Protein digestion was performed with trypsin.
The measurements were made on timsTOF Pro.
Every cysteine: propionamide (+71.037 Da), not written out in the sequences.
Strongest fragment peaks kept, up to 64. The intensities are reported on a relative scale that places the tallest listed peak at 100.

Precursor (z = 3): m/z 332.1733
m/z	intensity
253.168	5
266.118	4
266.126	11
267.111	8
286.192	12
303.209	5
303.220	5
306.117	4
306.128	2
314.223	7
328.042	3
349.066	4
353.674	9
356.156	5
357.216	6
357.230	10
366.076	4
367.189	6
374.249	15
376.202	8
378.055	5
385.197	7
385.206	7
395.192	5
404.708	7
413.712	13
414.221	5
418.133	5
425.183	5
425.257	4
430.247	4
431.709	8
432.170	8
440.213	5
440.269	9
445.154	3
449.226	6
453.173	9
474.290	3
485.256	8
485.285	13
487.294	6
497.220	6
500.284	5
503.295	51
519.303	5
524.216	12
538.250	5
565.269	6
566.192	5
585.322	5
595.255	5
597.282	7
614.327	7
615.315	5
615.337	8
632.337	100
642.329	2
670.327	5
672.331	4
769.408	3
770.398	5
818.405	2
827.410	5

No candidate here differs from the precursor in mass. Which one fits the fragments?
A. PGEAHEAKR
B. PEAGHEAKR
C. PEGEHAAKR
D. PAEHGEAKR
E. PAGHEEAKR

Selected: E, PAGHEEAKR. b and y ions matched to peaks: 4 for A, 4 for B, 3 for C, 5 for D and 8 for E.

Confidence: 99%
What each peak is:
266.126	internal-AGH
286.192	y_2-NH3
303.209	y_2
357.230	y_3-NH3
374.249	y_3
376.202	y_6-H2O 2+
385.197	y_6 2+
404.708	y_7-H2O 2+
413.712	y_7 2+
449.226	y_8 2+
453.173	internal-GHEE
485.285	y_4-H2O
503.295	y_4
614.327	y_5-H2O
615.315	y_5-NH3
632.337	y_5
769.408	y_6